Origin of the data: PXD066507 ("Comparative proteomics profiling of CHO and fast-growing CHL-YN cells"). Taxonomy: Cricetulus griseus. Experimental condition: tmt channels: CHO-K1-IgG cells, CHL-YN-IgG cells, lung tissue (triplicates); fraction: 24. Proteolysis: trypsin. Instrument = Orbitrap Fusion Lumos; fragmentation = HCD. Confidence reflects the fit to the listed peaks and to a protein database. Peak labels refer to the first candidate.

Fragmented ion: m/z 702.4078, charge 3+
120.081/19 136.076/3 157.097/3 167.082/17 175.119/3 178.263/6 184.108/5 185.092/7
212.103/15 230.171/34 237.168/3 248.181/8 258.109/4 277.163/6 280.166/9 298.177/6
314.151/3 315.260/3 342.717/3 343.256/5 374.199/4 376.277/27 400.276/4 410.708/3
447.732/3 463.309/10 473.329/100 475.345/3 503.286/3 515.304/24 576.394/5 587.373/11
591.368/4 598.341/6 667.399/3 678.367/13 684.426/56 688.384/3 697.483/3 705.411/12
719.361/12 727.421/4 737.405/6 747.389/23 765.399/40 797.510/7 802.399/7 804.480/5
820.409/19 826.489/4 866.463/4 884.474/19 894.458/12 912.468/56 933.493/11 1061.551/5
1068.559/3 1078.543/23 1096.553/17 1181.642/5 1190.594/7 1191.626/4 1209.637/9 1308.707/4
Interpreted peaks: 120.08 is imm. F; 136.08 is imm. Y; 157.10 is internal PS-CO; 167.08 is internal PS-H2O; 184.11 is internal PN-CO; 185.09 is internal PS; 212.10 is internal PN; 230.17 is intact tag; 237.17 is y2++; 280.17 is internal PSL-H2O; 298.18 is internal PSL; 342.72 is y4++; 376.28 is y1; 400.28 is b2; 473.33 is y2; 515.30 is b3; 587.37 is y3; 667.40 is y4-NH3; 678.37 is b4; 684.43 is y4; 737.41 is a5; 747.39 is b5-H2O; 765.40 is b5; 797.51 is y5; 884.47 is a6; 894.46 is b6-H2O; 912.47 is b6; 1068.56 is a8; 1078.54 is b8-H2O; 1096.55 is b8; 1181.64 is a9; 1191.63 is b9-H2O; 1209.64 is b9; 1308.71 is b10
Best match: [TMT6plex]-GIDYSFPSLVLPNPK[TMT6plex]
How sure: 99%
Modifications: a TMT 6/10/11-plex tag on the N-terminus and a TMT 6/10/11-plex tag on K15
Chemical formula: C94[13C]8H159N19[15N]2O26
Theoretical neutral mass: 2104.1974 Da
Mass error: +2.0 ppm
Explained intensity: 77%
Backbone bonds with an ion: 12 of 14
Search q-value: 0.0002
Protein match: MKI67 FHA domain-interacting nucleolar phosphoprotein (Nifk, G3H134)
Residues whose order the peaks leave open: G1-I2, P7-S8